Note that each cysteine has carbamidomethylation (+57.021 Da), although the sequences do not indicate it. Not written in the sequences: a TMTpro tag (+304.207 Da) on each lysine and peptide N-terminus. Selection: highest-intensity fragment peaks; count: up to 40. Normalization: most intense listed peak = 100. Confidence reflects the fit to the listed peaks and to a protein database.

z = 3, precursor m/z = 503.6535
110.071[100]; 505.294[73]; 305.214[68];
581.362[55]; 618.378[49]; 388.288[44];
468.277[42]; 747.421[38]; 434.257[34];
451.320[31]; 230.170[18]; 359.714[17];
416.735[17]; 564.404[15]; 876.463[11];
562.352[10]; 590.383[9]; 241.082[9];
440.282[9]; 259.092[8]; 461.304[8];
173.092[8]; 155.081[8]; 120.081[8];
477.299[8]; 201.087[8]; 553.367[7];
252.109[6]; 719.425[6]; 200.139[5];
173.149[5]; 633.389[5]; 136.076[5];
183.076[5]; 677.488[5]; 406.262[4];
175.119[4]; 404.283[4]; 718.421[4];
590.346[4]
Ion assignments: 451.320 = y1 | 564.404 = y2 | 677.488 = y3 | 468.277 = b1 | 581.362 = b2 | 718.421 = b3 | 359.714 = b3^2+ | 416.735 = b4^2+ | 440.282 = a1 | 553.367 = a2 | 110.071 = imm H | 136.076 = imm Y | 305.214 = whole tag
Ranking: {"YIHNLLK": "99%"}
Chemical formula: C59[13C]14H119N13[15N]4O16 | Calculated mass: 1507.9372 Da | Mass error: +1.0 ppm | Share of listed intensity explained: 48% | Cleavages seen: 6 of 6 | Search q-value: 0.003 | Protein match: Nuclear speckle splicing regulatory protein 1 (NSRP1, Q9H0G5) | Residues: 103-109 | Taxon: Homo sapiens

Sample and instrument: Source species: Homo sapiens. Proteins were subjected to digestion with trypsin. The measurements used Orbitrap Exploris 480 as the mass spectrometer and HCD for fragmentation.